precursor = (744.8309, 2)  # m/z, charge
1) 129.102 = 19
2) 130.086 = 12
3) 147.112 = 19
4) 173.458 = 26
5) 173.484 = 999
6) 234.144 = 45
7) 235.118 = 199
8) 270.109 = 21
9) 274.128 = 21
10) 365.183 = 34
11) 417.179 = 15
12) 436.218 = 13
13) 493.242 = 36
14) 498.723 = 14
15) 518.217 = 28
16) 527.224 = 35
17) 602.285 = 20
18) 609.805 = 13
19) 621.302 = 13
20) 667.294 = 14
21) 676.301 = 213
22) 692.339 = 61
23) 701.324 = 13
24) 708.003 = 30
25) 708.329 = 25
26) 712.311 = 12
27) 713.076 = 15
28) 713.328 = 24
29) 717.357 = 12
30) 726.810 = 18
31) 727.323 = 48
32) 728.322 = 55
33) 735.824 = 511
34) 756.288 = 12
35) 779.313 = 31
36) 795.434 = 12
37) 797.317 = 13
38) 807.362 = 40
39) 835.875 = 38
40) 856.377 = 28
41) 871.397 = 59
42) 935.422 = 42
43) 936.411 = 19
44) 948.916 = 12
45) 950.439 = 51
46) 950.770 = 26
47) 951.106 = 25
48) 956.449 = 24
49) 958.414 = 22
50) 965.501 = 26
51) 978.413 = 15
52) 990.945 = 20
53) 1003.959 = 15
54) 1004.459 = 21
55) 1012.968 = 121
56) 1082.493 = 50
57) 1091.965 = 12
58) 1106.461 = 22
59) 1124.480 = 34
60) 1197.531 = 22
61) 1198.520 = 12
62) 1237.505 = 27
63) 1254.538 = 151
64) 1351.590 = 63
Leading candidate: HPGDFGADAQGAMSK, probability 99%
PTMs: none; Molecular formula: C62H93N19O22S; Monoisotopic mass: 1487.6463 Da; Mass error: +0.6 ppm; Cleavages seen: 13 of 14; Neutral mass: 1487.647 Da; Stretches of unproven order: G6-A7
What each peak is: y1 at 147.11, y2 at 234.14, y3 at 365.18, y4 at 436.22, y5 at 493.24, y6 at 621.30, y7 at 692.34, y8 at 807.36, y10 at 935.42, y11 at 1082.49, y12 at 1197.53, y13 at 1254.54, y14 at 1351.59, y14 2+ at 676.30, b2 at 235.12, b8 at 797.32, b11 2+ at 527.22, b12 at 1124.48, y1-H2O at 129.10, y1-NH3 at 130.09, y14-H2O 2+ at 667.29, b3-H2O at 274.13, b8-H2O at 779.31, b10-H2O at 978.41, b11-H2O 2+ at 518.22, b12-H2O at 1106.46, b13-H2O at 1237.51, precursor-H2O 2+ at 735.82, internal-PGD at 270.11

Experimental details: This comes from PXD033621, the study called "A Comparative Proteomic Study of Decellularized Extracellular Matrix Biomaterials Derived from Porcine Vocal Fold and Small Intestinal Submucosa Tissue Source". This one is from Sus scrofa. Conditions of this sample: material: vocal fold; treatment: native (not decellularized). Protein digestion was performed with trypsin. Source instrument: Orbitrap Fusion.